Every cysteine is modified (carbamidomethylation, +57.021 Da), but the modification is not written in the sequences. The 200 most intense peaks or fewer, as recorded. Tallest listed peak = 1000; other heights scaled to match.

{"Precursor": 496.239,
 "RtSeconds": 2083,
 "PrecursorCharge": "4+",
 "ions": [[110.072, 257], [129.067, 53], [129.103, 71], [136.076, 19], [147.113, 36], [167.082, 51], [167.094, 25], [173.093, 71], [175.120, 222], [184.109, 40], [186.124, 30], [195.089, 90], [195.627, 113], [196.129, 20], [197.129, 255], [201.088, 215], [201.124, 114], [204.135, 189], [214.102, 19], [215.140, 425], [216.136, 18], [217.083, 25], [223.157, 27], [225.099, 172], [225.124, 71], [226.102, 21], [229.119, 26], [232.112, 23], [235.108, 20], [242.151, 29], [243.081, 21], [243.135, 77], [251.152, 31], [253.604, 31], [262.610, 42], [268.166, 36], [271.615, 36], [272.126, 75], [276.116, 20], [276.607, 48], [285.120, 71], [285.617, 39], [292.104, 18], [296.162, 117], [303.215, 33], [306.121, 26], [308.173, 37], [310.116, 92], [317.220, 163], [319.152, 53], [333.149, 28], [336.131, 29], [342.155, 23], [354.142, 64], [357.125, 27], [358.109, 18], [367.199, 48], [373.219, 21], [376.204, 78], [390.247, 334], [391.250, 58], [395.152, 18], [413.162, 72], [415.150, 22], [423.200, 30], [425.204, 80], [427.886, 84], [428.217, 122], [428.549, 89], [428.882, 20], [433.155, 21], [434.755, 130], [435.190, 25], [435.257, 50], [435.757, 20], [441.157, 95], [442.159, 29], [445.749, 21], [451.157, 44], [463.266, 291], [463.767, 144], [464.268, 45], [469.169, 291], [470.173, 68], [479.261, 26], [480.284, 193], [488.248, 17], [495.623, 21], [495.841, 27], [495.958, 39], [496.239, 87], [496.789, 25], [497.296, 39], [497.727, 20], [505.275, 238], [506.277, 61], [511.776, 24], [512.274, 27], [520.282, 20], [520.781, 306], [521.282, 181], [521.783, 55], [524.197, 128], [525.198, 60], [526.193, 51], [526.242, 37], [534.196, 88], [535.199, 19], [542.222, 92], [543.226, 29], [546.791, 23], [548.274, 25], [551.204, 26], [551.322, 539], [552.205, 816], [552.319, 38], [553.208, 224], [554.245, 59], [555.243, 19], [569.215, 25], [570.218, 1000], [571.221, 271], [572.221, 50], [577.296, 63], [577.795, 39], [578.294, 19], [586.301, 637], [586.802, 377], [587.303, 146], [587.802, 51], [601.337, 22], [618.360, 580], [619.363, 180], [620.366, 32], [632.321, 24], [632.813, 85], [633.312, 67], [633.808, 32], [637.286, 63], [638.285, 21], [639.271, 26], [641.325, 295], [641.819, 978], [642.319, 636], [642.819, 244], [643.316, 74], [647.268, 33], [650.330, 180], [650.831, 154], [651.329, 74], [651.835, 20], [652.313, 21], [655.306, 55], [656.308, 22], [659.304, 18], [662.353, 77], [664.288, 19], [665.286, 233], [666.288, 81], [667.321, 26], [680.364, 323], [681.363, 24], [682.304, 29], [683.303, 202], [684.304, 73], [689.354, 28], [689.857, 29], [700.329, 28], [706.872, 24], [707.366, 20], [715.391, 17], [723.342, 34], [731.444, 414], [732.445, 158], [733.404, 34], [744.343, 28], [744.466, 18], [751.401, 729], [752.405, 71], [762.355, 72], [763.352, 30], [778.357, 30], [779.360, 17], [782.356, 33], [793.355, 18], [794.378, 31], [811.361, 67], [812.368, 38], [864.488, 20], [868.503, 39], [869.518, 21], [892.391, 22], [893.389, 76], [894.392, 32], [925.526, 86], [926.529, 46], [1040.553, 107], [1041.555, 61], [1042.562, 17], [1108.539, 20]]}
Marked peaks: y1 at 175.12, y2 at 303.22, y3 at 390.25, y3²⁺ at 195.63, y4 at 505.28, y5 at 618.36, y6 at 731.44, y7 at 868.50, y7²⁺ at 434.76, y8 at 925.53, y8²⁺ at 463.27, y9 at 1040.55, y9²⁺ at 520.78, y10²⁺ at 586.30, y11²⁺ at 650.33, y12²⁺ at 706.87, b2 at 225.10, b3 at 354.14, b4 at 469.17, b5 at 570.22, b6 at 683.30, b6²⁺ at 342.16, b7 at 811.36, y3-NH3 at 373.22, y4-NH3 at 488.25, y5-NH3 at 601.34, y9-H2O²⁺ at 511.78, y10-H2O²⁺ at 577.30, y11-H2O²⁺ at 641.33, y11-NH3²⁺ at 641.82, b3-H2O at 336.13, b4-H2O at 451.16, b5-H2O at 552.21, b5-H2O²⁺ at 276.61, b6-H2O at 665.29, b6-H2O²⁺ at 333.15, b7-H2O at 793.36, a5 at 542.22, a6 at 655.31, parent⁴⁺ at 496.24, GH-CO internal at 167.09, GH internal at 195.09, TL-H2O internal at 197.13, LD-CO internal at 201.12, TL internal at 215.14, SK internal at 216.14, SE internal at 217.08, HI-CO internal at 223.16, LD internal at 229.12, LQ internal at 242.15, HI internal at 251.15, GHI internal at 308.17, DGH internal at 310.12, DGHI internal at 423.20, SEDT internal at 433.16, MDGH internal at 441.16, HILD internal at 479.26, imm H at 110.07, y3²⁺ 13C at 196.13, b2 13C at 226.10, y3 13C at 391.25, y7²⁺ 13C at 435.26, y7²⁺ 13C2 at 435.76, MDGH internal 13C at 442.16, y8²⁺ 13C at 463.77, y8²⁺ 13C2 at 464.27, b4 13C at 470.17, y4 13C at 506.28, y9-H2O²⁺ 13C at 512.27, y9²⁺ 13C at 521.28, y9²⁺ 13C2 at 521.78, a5 13C at 543.23, b5-H2O 13C at 553.21, b5 13C at 571.22, b5 13C2 at 572.22, y10-H2O²⁺ 13C at 577.80, y10-H2O²⁺ 13C2 at 578.29, y10²⁺ 13C at 586.80, y10²⁺ 13C2 at 587.30, y10²⁺ 13C3 at 587.80, y5 13C at 619.36, y5 13C2 at 620.37, y11-NH3²⁺ 13C at 642.32, y11-NH3²⁺ 13C2 at 642.82, y11-NH3²⁺ 13C3 at 643.32, y11²⁺ 13C at 650.83, y11²⁺ 13C2 at 651.33, y11²⁺ 13C3 at 651.84, a6 13C at 656.31, b6-H2O 13C at 666.29, b6 13C at 684.30, y6 13C at 732.45, b7 13C at 812.37, y8 13C at 926.53, y9 13C at 1041.56, y9 13C2 at 1042.56
Interpretation: HSEDTLQMDGHILDSKR
Confidence: almost certain
Calculated mass: 1980.9323 Da | Share of listed intensity explained: 69% | Cleavages seen: 15 of 16 | Source protein: Leucine carboxyl methyltransferase 1 (LCMT1, Q9UIC8) | Location: 148-164 | Order not fixed by the main ion series: H1-S2

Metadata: The sample under study is from Homo sapiens. Tandem mass spectra were obtained by HCD.